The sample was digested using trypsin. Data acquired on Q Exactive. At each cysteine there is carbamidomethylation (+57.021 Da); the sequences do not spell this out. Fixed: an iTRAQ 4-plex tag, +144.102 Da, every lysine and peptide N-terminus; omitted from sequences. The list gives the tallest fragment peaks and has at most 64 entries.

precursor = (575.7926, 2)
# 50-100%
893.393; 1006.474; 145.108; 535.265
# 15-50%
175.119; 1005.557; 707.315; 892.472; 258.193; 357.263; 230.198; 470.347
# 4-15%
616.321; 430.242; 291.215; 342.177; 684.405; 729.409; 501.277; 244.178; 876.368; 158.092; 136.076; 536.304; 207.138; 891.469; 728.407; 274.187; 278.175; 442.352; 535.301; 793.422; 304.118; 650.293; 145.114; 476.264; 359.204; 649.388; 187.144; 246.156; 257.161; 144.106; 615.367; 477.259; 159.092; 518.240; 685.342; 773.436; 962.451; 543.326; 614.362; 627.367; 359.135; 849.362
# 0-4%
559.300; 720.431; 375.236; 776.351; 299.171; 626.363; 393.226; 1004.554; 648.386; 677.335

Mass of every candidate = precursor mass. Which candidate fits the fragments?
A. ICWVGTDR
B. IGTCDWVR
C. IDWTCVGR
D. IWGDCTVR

Answer: D (IWGDCTVR). b and y ions that find a matching peak: 3 for A, 4 for B, 4 for C and 10 for D.

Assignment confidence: almost certain
Peak annotations: y7+ 893.393 | whole tag 145.108 | y4+ 535.265 | y1+ 175.119 | y6+ 707.315 | b1+ 258.193 | a1+ 230.198 | b4+ 616.321 | y7-NH3+ 876.368 | y1-NH3+ 158.092 | y2+ 274.187 | y5+ 650.293 | y2-NH3+ 257.161 | immonium W 159.092 | y4-NH3+ 518.240 | WGD internal 359.135 | y3+ 375.236 | b5+ 776.351